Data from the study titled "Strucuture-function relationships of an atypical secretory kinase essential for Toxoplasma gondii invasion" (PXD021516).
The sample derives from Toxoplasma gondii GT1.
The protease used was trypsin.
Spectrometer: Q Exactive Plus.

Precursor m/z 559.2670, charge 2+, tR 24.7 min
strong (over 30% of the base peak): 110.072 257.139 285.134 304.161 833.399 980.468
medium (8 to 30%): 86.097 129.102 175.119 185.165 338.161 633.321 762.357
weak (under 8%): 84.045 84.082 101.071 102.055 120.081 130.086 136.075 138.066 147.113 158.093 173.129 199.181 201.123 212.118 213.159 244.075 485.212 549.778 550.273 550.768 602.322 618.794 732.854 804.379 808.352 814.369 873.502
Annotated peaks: 175.119 y1 +R, 304.161 y2 +E, 633.321 y5 +TLD, 762.357 y6 +E, 833.399 y7 +A, 980.468 y8 +F, 285.134 b2 +HF, 485.212 b4 +AE, 814.369 b7 +TLD, 158.093 y1-NH3, 338.161 b3-H2O, 257.139 a2, 84.045 imm(E-H2O), 86.097 imm(L/I), 102.055 imm(E), 110.072 imm(H), 120.081 imm(F)
Possible sequences:
- HFAETLDER (very high)
Modified residues: none
Molecular formula: C48H72N14O17
Theoretical neutral mass: 1116.5200 Da
Mass error: -0.5 ppm
Intensity explained: 78%
Backbone bonds with an ion: 6 of 8
Protein: Peptidase M16 inactive domain-containing protein (TGGT1_227948, S7W5W7)
Protein's organism: Toxoplasma gondii
Measured neutral mass: 1116.519 Da
Residues the ladder does not order: T5-D7